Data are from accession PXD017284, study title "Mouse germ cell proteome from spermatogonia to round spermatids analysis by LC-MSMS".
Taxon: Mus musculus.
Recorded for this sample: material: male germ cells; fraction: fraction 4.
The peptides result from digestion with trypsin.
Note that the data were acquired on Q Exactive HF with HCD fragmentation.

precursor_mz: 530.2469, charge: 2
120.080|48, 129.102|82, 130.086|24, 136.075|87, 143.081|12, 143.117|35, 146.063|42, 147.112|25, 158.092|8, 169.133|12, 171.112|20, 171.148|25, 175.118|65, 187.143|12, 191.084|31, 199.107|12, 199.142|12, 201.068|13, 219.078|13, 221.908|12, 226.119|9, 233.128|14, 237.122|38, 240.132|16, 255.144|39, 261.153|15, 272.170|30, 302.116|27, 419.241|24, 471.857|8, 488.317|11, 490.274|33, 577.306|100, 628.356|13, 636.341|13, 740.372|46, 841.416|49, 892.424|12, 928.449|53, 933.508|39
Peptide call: MSTYSAFPR
Chance of being right: 0.99
Lower-ranked matches: nothing close
Modifications: none; Formula: C47H70N12O14S; Calculated mass: 1058.4855 Da; Error: -5.9 ppm; Intensity explained: 56%; Precursor neutral mass: 1058.479 Da; Residues whose order the peaks leave open: none
Fragment assignments: 120.08 imm F | 136.08 imm Y | 158.09 y1-NH3 | 175.12 y1 | 191.08 a2 | 201.07 b2-H2O | 219.08 b2 | 255.14 y2-NH3 | 272.17 y2 | 302.12 b3-H2O | 419.24 y3 | 490.27 y4 | 577.31 y5 | 740.37 y6 | 841.42 y7 | 928.45 y8